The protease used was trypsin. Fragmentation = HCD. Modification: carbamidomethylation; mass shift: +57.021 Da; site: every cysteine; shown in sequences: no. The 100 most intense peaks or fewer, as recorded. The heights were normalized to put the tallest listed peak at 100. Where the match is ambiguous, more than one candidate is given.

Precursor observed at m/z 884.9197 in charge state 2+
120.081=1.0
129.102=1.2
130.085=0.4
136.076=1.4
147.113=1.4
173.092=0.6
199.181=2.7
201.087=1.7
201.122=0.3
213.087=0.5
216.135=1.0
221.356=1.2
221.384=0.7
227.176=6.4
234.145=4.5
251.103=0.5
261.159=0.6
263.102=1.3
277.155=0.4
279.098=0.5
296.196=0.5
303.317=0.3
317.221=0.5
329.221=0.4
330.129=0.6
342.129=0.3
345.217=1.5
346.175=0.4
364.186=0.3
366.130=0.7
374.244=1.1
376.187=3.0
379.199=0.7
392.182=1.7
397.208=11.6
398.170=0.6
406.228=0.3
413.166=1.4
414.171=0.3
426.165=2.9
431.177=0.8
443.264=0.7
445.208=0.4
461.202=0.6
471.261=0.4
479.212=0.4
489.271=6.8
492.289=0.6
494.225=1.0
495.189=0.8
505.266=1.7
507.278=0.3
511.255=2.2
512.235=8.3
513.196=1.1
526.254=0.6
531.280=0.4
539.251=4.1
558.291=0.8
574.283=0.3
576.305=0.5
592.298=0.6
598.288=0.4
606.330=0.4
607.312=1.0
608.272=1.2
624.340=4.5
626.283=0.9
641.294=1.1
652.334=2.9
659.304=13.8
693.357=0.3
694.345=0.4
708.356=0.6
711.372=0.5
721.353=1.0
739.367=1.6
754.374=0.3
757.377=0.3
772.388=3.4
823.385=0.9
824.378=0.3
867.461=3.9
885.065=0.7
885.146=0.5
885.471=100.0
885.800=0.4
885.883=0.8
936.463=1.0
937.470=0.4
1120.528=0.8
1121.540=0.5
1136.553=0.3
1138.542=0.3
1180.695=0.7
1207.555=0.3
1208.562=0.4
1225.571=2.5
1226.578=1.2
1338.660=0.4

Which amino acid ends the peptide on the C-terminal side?
Lysine (K).

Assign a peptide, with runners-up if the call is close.
AEETISW[+15.9949]LDSNTTASK (0.90)

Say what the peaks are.
129.10 → y1-H2O
130.09 → y1-NH3
147.11 → y1
173.09 → a2
201.09 → b2
216.14 → y2-H2O
234.15 → y2
330.13 → b3
406.23 → y4
413.17 → b4-H2O
414.17 → b4-H2O iso1
431.18 → b4
489.27 → y5-H2O
507.28 → y5
526.25 → b5-H2O
708.36 → y7
823.39 → y8
936.46 → y9
937.47 → y9 iso1
1120.53 → y10-H2O
1121.54 → y10-H2O iso1
1138.54 → y10
1207.56 → y11-H2O
1208.56 → y11-H2O iso1
1225.57 → y11
1226.58 → y11 iso1
1338.66 → y12

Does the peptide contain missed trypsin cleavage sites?
No missed cleavages.

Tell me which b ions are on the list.
b2, b3 and b4.

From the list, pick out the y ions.
y1, y2, y4, y5, y7, y8, y9, y10, y11 and y12.